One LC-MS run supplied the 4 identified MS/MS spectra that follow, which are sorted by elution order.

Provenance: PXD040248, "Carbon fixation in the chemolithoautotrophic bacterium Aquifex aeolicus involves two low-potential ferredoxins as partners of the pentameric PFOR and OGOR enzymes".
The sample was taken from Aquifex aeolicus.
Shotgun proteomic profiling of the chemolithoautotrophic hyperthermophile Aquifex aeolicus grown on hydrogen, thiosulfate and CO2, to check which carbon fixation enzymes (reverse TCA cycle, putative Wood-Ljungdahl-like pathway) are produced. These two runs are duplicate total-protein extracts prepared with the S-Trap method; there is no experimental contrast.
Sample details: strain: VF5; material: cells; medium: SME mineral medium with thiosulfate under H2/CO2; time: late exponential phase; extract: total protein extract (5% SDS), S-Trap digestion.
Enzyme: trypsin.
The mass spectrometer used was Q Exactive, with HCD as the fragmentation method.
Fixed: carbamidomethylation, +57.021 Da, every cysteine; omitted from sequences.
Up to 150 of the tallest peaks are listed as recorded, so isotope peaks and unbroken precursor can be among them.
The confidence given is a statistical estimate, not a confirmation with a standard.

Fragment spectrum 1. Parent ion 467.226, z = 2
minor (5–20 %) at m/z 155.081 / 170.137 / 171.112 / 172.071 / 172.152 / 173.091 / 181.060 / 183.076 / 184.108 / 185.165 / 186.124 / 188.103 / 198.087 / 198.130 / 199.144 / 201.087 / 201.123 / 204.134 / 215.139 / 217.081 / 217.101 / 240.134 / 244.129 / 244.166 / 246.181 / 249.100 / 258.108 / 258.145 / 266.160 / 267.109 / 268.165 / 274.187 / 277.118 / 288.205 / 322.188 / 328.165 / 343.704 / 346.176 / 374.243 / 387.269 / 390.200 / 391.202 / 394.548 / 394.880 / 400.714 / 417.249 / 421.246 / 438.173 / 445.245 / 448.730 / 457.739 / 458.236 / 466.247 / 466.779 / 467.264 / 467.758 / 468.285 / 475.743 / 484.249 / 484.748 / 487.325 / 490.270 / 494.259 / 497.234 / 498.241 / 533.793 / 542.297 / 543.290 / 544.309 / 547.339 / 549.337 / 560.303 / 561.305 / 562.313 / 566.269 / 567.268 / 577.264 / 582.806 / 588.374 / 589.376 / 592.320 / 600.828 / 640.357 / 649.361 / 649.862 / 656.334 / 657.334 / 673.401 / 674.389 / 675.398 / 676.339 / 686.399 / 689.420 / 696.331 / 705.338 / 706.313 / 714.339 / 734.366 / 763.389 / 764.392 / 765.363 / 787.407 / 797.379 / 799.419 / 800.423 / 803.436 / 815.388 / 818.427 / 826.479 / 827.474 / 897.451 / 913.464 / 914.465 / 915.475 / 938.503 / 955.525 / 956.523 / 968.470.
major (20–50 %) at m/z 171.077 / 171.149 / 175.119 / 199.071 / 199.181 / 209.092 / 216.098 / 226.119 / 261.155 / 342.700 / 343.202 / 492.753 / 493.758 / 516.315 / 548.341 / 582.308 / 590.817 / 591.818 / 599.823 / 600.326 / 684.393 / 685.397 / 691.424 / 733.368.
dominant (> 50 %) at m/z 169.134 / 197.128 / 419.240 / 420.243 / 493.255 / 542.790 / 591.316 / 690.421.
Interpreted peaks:
m/z 175.119: y(1) +R
m/z 274.187: y(2) +V
m/z 387.269: y(3) +I
m/z 516.315: y(4) +E
m/z 676.339: y(5) +C
m/z 733.368: y(6) +G
m/z 201.087: b(2) +EA
m/z 258.108: b(3) +G
m/z 183.076: b(2)-H2O
m/z 173.091: a(2)
m/z 734.366: y(6) isotope
Call: EAGCEIVR
Estimated probability: 90%
Close rivals: none
Modified residues: only the fixed ones; Chemical formula: C37H64N12O14S; Bond coverage: 6 of 7; Taxon: Aquifex aeolicus; Cleavage: one end was not made by the enzyme

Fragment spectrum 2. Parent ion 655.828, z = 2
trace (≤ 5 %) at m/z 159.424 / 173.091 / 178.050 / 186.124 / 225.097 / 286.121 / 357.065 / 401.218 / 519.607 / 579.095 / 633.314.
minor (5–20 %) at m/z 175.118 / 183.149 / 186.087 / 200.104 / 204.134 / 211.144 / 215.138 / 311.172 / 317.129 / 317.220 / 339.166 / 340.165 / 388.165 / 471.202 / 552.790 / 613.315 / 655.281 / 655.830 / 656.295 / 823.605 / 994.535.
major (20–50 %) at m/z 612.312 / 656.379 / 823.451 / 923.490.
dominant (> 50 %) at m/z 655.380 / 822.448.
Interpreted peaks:
m/z 175.118: y(1) +R
m/z 401.218: y(3) +PE
m/z 612.312: y(5) +PN
m/z 822.448: y(7) +PI
m/z 923.490: y(8) +T
m/z 994.535: y(9) +A
m/z 317.129: b(3) +MGQ
m/z 388.165: b(4) +A
m/z 552.790: y(10)-H2O 2+
m/z 471.202: b(5)-H2O
m/z 655.830: precursor 2+
m/z 173.091: AT internal
m/z 183.149: PI-CO internal
m/z 186.087: GQ internal
m/z 200.104: QA internal
m/z 211.144: PI internal
m/z 613.315: y(5) isotope
m/z 823.451: y(7) isotope
Call: MGQATPIPNPER
Estimated probability: 99%
Close rivals: none
Modified residues: none; Chemical formula: C55H91N17O18S; Bond coverage: 6 of 11; Taxon: Aquifex aeolicus; Cleavage: one end was not made by the enzyme

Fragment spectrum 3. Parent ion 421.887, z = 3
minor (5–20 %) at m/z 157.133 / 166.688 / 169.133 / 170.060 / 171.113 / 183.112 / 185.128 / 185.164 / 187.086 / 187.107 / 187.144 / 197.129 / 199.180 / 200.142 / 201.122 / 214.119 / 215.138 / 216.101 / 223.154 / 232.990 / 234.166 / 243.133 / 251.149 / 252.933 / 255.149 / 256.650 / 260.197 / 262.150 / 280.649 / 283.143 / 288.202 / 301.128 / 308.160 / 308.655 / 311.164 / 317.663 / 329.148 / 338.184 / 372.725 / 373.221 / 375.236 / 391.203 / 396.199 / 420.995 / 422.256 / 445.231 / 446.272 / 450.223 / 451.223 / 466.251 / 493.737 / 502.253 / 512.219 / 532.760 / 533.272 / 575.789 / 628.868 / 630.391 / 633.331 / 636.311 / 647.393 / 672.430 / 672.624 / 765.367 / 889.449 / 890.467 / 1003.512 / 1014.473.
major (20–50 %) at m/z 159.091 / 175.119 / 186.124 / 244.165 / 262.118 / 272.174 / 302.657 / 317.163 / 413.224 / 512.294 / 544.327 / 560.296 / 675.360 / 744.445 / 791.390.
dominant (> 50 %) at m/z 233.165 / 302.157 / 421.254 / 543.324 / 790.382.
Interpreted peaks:
m/z 175.119: y(1) +R
m/z 262.150: y(2) +S
m/z 375.236: y(3) +L
m/z 512.294: y(4) +H
m/z 256.650: y(4) 2+
m/z 675.360: y(5) +Y
m/z 338.184: y(5) 2+
m/z 790.382: y(6) +D
m/z 889.449: y(7) +V
m/z 445.231: y(7) 2+
m/z 1003.512: y(8) +N
m/z 502.253: y(8) 2+
m/z 575.789: y(9) 2+ +F
m/z 493.737: y(8)-NH3 2+
m/z 233.165: a(2)
m/z 329.148: NVD internal
m/z 234.166: a(2) isotope
m/z 791.390: y(6) isotope
Call: LFNVDYHLSR
Estimated probability: 99%
Close rivals: none
Modified residues: none; Chemical formula: C58H86N16O16; Bond coverage: 9 of 9; Taxon: Aquifex aeolicus; Cleavage: one end was not made by the enzyme

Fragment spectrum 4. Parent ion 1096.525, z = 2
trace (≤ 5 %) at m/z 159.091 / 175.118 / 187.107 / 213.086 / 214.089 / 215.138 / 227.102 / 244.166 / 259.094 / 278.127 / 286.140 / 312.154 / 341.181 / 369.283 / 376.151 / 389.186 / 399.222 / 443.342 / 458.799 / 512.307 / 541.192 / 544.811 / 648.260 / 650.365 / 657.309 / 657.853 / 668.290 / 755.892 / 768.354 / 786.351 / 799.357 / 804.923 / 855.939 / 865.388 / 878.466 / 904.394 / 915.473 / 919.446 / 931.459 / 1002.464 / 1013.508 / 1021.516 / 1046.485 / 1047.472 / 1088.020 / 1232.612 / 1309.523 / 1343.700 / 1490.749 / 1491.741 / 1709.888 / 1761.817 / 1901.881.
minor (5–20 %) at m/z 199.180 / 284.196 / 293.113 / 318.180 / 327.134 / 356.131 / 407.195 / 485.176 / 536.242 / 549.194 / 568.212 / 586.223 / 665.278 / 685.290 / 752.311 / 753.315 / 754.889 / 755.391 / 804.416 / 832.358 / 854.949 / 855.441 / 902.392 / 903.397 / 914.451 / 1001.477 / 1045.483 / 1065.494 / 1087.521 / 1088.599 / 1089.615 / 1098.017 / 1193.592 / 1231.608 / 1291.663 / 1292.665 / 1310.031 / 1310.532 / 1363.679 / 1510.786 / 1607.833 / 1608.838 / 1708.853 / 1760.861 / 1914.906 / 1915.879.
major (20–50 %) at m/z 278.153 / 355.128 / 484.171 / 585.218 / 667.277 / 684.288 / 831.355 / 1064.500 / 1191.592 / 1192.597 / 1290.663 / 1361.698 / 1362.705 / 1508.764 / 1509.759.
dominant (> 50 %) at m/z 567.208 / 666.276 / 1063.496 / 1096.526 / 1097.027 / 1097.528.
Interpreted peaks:
m/z 278.153: y(2) +MK
m/z 407.195: y(3) +E
m/z 536.242: y(4) +E
m/z 665.278: y(5) +E
m/z 752.311: y(6) +S
m/z 865.388: y(7) +L
m/z 1063.496: y(9) +PT
m/z 1191.592: y(10) +K
m/z 1290.663: y(11) +V
m/z 1361.698: y(12) +A
m/z 1508.764: y(13) +F
m/z 754.889: y(13) 2+
m/z 1607.833: y(14) +V
m/z 804.416: y(14) 2+
m/z 854.949: y(15) 2+ +T
m/z 355.128: b(2) +[Formyl]-YY
m/z 484.171: b(3) +E
m/z 585.218: b(4) +T
m/z 684.288: b(5) +V
m/z 831.355: b(6) +F
m/z 902.392: b(7) +A
m/z 1914.906: b(16)
m/z 389.186: y(3)-H2O
m/z 648.260: y(5)-NH3
m/z 1045.483: y(9)-H2O
m/z 1343.700: y(12)-H2O
m/z 1490.749: y(13)-H2O
m/z 567.208: b(4)-H2O
m/z 666.276: b(5)-H2O
m/z 755.391: b(13)-H2O 2+
m/z 327.134: a(2)
m/z 1087.521: precursor-H2O 2+
m/z 1096.526: precursor 2+
m/z 215.138: TL internal
m/z 259.094: EE internal
m/z 293.113: YE internal
m/z 318.180: VFA internal
m/z 399.222: PTLS internal
m/z 657.309: PTLSEE internal
m/z 356.131: b(2) isotope
m/z 485.176: b(3) isotope
m/z 568.212: b(4)-H2O isotope
m/z 586.223: b(4) isotope
m/z 667.277: b(5)-H2O isotope
m/z 685.290: b(5) isotope
m/z 753.315: y(6) isotope
m/z 755.892: b(13)-H2O 2+ isotope
m/z 804.923: y(14) 2+ isotope
m/z 832.358: b(6) isotope
m/z 903.397: b(7) isotope
m/z 904.394: b(7) 2nd isotope
m/z 1046.485: y(9)-H2O isotope
m/z 1064.500: y(9) isotope
m/z 1065.494: y(9) 2nd isotope
m/z 1088.020: precursor-H2O 2+ isotope
m/z 1097.027: precursor 2+ isotope
m/z 1097.528: precursor 2+ 2nd isotope
m/z 1192.597: y(10) isotope
m/z 1193.592: y(10) 2nd isotope
m/z 1291.663: y(11) isotope
m/z 1292.665: y(11) 2nd isotope
m/z 1362.705: y(12) isotope
m/z 1491.741: y(13)-H2O isotope
m/z 1509.759: y(13) isotope
m/z 1608.838: y(14) isotope
Call: [Formyl]-YYETVFAVKPTLSEEEMK
Estimated probability: 90%
Close rivals: none
Modified residues: formylation on the N-terminus; Chemical formula: C100H150N20O33S; Bond coverage: 14 of 17; Taxon: Aquifex aeolicus